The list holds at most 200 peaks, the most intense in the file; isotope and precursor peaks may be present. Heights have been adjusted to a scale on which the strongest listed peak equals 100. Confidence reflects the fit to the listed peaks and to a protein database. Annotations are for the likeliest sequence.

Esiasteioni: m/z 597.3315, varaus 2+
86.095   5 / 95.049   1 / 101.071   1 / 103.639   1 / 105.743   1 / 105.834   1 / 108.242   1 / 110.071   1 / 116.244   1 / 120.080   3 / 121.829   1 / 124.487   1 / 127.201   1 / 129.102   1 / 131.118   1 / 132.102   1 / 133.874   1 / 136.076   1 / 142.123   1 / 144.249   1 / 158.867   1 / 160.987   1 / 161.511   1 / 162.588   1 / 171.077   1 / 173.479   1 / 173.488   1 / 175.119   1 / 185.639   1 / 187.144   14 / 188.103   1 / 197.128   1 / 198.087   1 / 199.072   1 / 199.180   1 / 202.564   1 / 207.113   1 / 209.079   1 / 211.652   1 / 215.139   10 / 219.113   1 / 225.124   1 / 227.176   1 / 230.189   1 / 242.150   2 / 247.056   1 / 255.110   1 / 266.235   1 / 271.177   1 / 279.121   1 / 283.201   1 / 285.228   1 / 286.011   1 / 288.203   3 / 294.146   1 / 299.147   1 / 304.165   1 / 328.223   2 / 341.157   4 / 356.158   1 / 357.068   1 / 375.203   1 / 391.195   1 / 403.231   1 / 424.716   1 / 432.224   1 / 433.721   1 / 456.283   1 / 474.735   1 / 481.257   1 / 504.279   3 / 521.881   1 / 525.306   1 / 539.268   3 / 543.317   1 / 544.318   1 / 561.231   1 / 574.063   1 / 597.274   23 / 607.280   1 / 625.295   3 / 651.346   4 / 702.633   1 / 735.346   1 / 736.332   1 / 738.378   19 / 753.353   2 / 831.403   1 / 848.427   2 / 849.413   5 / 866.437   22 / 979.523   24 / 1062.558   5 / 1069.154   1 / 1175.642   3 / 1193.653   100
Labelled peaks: 132.102 -> y1 +L, 288.203 -> y2 +R, 403.231 -> y3 +D, 504.279 -> y4 +T, 651.346 -> y5 +F, 738.378 -> y6 +S, 866.437 -> y7 +Q, 433.721 -> y7(2+), 979.523 -> y8 +I, 215.139 -> b2 +TL, 328.223 -> b3 +I, 456.283 -> b4 +Q, 543.317 -> b5 +S, 1062.558 -> b9, 271.177 -> y2-NH3, 848.427 -> y7-H2O, 849.413 -> y7-NH3, 424.716 -> y7-H2O(2+), 481.257 -> y8-H2O(2+), 197.128 -> b2-H2O, 525.306 -> b5-H2O, 187.144 -> a2, 1193.653 -> p, 199.180 -> int LI-CO, 227.176 -> int LI, 242.150 -> int IQ, 86.095 -> imm(L/I), 101.071 -> imm(Q), 120.080 -> imm(F), 544.318 -> b5 13C
Sequence: TLIQSFTDRL (near certain)
Elemental formula: C53H88N14O17 | Precursor error: +2.7 ppm | Intensity explained: 78% | Bond coverage: 8 of 9 | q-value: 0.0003 | Protein match: Actin-like protein 6A (ACTL6A, O96019)

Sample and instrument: The sample was prepared from Homo sapiens. Experimental condition: run type: fraction series; strain: SK-N-MC expressing HLA-A*02:01; material: cells; health: Ewing sarcoma; treatment: untreated; extract: HLA class I peptides (bb7.2 immunoprecipitation); fraction: 5. The workflow contained no protease digestion step. Measurements were performed with Orbitrap Fusion as the instrument.